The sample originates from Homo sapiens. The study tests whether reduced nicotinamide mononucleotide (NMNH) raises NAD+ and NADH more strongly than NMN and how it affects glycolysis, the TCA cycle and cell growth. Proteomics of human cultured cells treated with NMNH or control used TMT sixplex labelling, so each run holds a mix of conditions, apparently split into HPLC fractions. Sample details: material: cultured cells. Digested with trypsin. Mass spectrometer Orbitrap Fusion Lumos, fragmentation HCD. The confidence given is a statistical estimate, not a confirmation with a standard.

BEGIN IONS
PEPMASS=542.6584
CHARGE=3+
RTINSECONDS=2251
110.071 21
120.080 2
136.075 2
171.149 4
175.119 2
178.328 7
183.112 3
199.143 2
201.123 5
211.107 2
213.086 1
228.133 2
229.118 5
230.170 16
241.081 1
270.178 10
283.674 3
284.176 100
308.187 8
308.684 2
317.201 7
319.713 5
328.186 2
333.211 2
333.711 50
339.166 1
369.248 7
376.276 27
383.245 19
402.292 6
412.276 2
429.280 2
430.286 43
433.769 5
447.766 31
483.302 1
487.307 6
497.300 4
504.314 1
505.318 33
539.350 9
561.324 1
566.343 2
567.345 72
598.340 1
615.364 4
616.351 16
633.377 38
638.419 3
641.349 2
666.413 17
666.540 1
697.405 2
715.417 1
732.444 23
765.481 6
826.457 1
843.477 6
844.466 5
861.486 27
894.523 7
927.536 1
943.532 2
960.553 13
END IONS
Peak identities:
376.276: y1 +K(tmt)
505.318: y2 +E
633.377: y3 +Q
732.444: y4 +V
861.486: y5 +E
960.553: y6 +V
317.201: b1 +(tmt)-S
430.286: b2 +I
567.345: b3 +H
284.176: b3++
666.413: b4 +V
333.711: b4++
765.481: b5 +V
383.245: b5++
894.523: b6 +E
447.766: b6++
497.300: b7++ +V
561.324: b8++ +Q
487.307: y2-H2O
615.364: y3-H2O
616.351: y3-NH3
308.187: y3-H2O++
715.417: y4-NH3
843.477: y5-H2O
844.466: y5-NH3
943.532: y6-NH3
412.276: b2-H2O
402.292: a2
539.350: a3
638.419: a4
171.149: int. VV-CO
199.143: int. VV
201.123: int. VE-CO
211.107: int. VE-H2O
228.133: int. VQ
229.118: int. VE
328.186: int. VVE
110.071: imm(H)
230.170: intact tag
Hits:
* (tmt)-SIHVVEVQEK(tmt) (99%)
Chemical formula: C67[13C]8H126N16[15N]2O21
Calculated monoisotopic mass: 1624.9554 Da
Error: -1.2 ppm
Share of listed intensity explained: 90%
Backbone bonds with an ion: 9 of 9
Protein match: F-actin-capping protein subunit beta (CAPZB, P47756)
Position in protein: 150-159
Organism: Homo sapiens
Observed mass: 1624.953 Da
Termini: one end was not made by the enzyme
Residues whose order the peaks leave open: none